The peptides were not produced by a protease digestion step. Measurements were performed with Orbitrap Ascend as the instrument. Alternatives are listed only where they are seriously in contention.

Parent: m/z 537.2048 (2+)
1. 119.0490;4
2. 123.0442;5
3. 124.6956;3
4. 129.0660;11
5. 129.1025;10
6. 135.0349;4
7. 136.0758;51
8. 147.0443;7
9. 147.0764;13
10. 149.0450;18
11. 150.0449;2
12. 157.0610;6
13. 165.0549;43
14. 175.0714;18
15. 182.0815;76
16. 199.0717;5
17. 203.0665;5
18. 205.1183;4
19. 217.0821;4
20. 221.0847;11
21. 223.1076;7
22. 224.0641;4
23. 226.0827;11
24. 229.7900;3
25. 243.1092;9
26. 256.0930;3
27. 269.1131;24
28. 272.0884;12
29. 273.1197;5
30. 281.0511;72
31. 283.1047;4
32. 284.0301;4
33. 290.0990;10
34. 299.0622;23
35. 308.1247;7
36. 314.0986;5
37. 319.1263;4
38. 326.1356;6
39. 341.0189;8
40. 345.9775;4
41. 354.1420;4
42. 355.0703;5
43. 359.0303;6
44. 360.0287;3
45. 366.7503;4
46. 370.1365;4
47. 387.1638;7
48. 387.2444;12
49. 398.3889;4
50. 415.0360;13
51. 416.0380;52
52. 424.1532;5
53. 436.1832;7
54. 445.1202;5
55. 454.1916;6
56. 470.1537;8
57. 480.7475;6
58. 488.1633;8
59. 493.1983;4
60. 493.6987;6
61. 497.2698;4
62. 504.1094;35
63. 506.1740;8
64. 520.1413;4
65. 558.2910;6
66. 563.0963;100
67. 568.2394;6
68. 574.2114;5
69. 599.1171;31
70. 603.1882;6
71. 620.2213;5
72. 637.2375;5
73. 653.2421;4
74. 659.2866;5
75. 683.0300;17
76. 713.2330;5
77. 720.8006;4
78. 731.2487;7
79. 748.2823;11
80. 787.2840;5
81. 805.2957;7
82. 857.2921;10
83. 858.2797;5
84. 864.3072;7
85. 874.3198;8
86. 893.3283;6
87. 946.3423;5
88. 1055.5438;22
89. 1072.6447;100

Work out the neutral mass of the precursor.
Neutral mass: 1072.395 Da; formula: (m/z − 1.00728) × 2.

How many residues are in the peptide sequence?
10 amino acid residues.

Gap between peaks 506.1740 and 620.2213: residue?
Here the gap is 114.0473, a match for asparagine (N) with its residue mass of 114.0429.

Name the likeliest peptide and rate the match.
SSDSENQGSY
Reliability: secure
Runners-up: none

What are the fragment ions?
136.0758 immonium Y; 147.0764 a2; 157.0610 b2-H2O; 175.0714 b2; 182.0815 y1; 269.1131 y2; 272.0884 b3-H2O; 273.1197 internal QGS; 290.0990 b3; 308.1247 y3-H2O; 326.1356 y3; 387.1638 internal NQGS; 436.1832 y4-H2O; 454.1916 y4; 488.1633 b5-H2O; 506.1740 b5; 568.2394 y5; 603.1882 b6-NH3; 620.2213 b6; 731.2487 b7-NH3; 748.2823 b7; 787.2840 b8-H2O; 805.2957 b8; 874.3198 b9-H2O

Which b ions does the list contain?
b2, b3, b5, b6, b7 and b8.